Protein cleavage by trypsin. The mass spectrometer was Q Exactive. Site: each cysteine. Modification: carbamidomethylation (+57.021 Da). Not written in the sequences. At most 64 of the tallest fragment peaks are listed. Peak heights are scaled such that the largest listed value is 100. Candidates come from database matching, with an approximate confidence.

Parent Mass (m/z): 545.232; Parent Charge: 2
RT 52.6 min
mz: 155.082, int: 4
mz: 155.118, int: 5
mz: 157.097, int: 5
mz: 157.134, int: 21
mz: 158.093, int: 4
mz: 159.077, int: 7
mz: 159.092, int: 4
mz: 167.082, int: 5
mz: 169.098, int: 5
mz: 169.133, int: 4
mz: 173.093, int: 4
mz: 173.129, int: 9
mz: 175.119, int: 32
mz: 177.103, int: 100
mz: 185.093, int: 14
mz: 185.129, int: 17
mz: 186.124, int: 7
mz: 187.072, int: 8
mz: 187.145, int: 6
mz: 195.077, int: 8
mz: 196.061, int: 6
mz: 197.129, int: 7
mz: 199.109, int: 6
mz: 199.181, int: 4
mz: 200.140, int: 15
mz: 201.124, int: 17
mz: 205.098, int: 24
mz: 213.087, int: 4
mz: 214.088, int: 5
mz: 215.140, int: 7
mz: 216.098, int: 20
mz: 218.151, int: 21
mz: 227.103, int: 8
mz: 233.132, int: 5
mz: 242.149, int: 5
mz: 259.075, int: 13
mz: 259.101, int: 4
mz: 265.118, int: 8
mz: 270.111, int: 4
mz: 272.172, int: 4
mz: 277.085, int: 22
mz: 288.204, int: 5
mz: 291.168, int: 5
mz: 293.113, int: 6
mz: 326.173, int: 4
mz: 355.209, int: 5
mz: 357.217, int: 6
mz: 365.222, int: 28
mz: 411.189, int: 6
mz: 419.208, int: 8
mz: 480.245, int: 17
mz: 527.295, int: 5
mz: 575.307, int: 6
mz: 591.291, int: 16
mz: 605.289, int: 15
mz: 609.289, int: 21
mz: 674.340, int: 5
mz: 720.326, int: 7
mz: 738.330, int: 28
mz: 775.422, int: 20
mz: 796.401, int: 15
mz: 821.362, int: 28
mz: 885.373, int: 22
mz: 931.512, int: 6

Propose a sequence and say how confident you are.
* GFM(ox)EEDFAK (very strong)

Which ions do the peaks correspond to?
{"177.10": "a2", "200.14": "y2-H2O", "201.12": "y2-NH3", "205.10": "b2", "218.15": "y2", "365.22": "y3", "480.25": "y4", "609.29": "y5", "720.33": "y6-H2O", "738.33": "y6", "885.37": "y7"}

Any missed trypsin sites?
No missed cleavages.

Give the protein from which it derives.
Serine hydroxymethyltransferase (THAPS_269942, B5YLQ7, Thalassiosira pseudonana), residues 446 to 454.